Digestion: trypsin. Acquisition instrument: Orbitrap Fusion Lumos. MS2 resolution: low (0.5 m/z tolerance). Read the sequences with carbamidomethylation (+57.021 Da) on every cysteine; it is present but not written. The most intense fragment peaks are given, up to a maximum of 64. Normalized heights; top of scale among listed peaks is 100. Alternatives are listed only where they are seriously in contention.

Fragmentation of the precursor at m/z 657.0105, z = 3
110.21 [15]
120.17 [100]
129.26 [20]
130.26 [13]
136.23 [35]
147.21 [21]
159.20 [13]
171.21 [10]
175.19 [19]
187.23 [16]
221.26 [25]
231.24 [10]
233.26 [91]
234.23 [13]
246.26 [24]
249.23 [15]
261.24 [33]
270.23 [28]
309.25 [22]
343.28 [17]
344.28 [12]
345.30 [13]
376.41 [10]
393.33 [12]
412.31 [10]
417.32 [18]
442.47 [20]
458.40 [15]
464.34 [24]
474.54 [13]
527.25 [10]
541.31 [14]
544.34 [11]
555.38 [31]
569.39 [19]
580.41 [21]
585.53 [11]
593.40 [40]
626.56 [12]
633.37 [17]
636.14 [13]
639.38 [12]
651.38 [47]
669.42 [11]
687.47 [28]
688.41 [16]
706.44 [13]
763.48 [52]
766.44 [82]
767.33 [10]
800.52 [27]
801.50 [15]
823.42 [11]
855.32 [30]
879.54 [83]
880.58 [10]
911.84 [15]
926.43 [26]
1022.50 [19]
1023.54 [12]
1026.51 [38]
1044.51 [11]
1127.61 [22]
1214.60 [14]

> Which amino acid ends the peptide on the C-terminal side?
Lysine [K].

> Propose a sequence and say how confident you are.
FLNGHPLDGAM(+15.99)LNDLVVK (prob. 99%)

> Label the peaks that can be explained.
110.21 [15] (H immonium)
120.17 [100] (F immonium)
129.26 [20] (unknown)
130.26 [13] (unknown)
136.23 [35] (unknown)
147.21 [21] (y1)
159.20 [13] (unknown)
171.21 [10] (unknown)
175.19 [19] (unknown)
187.23 [16] (unknown)
221.26 [25] (unknown)
231.24 [10] (unknown)
233.26 [91] (a2)
234.23 [13] (unknown)
246.26 [24] (y2)
249.23 [15] (unknown)
261.24 [33] (b2)
270.23 [28] (unknown)
309.25 [22] (unknown)
343.28 [17] (unknown)
344.28 [12] (unknown)
345.30 [13] (y3)
376.41 [10] (unknown)
393.33 [12] (unknown)
412.31 [10] (unknown)
417.32 [18] (unknown)
442.47 [20] (unknown)
458.40 [15] (y4)
464.34 [24] (unknown)
474.54 [13] (y8^2)
527.25 [10] (unknown)
541.31 [14] (a5)
544.34 [11] (unknown)
555.38 [31] (y5-18)
569.39 [19] (b5)
580.41 [21] (unknown)
585.53 [11] (b11^2)
593.40 [40] (unknown)
626.56 [12] (unknown)
633.37 [17] (unknown)
636.14 [13] (unknown)
639.38 [12] (unknown)
651.38 [47] (precursor-18^3)
669.42 [11] (y6-18)
687.47 [28] (y6)
688.41 [16] (y6 M+1)
706.44 [13] (unknown)
763.48 [52] (unknown)
766.44 [82] (unknown)
767.33 [10] (unknown)
800.52 [27] (y7)
801.50 [15] (y7 M+1)
823.42 [11] (unknown)
855.32 [30] (y16^2)
879.54 [83] (unknown)
880.58 [10] (unknown)
911.84 [15] (y17^2 or b17^2)
926.43 [26] (unknown)
1022.50 [19] (b10)
1023.54 [12] (b10 M+1)
1026.51 [38] (unknown)
1044.51 [11] (unknown)
1127.61 [22] (unknown)
1214.60 [14] (unknown)

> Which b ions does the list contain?
b2, b5, b10 and b11.

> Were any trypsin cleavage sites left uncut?
There are none.

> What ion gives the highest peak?
The peak at m/z 120.17 comes from F immonium, that is, the immonium ion of phenylalanine.

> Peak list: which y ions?
y1, y2, y3, y4, y6, y7, y8 and y16.